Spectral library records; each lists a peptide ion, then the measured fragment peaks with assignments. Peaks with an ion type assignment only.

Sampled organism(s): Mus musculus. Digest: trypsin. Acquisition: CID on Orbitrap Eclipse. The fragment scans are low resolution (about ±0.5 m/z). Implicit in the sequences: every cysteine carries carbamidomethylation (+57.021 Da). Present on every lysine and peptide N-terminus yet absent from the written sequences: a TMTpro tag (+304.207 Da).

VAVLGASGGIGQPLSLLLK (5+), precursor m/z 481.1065
(282.81 258)[y2^2] (344.43 302)[b4^2] (372.92 218)[b5^2] (404.37 30)[b1] (408.63 209)[b6^2] (451.57 999)[y1]
(475.39 58)[b2] (509.05 199)[b9^2] (544.73 797)[y7^2] (564.43 329)[y2] (565.83 399)[b10^2] (574.49 368)[b3]
(575.54 103)[b3 iso1] (594.00 143)[b11^2] (637.37 116)[y9^2] (658.18 34)[b12^2] (687.54 49)[b4] (744.53 32)[b5]
(1016.60 29)[b9]
ID confidence: 99%

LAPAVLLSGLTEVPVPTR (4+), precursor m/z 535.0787
(285.31 532)[y5^2] (373.16 163)[y3] (374.16 40)[y3 iso1] (378.96 224)[b5^2] (489.30 56)[b2] (492.12 822)[b7^2]
(569.43 999)[y5] (570.60 270)[y5 iso1] (578.61 271)[y11^2] (620.41 83)[b10^2] (634.89 186)[y12^2] (657.49 104)[b4]
(668.41 55)[y6] (671.37 130)[b11^2] (691.78 168)[y13^2] (726.77 589)[b12-H2O^2] (735.48 76)[b12^2] (756.53 169)[b5]
(757.57 77)[b5 iso1] (785.35 392)[b13^2] (869.65 78)[b6]
ID confidence: 99%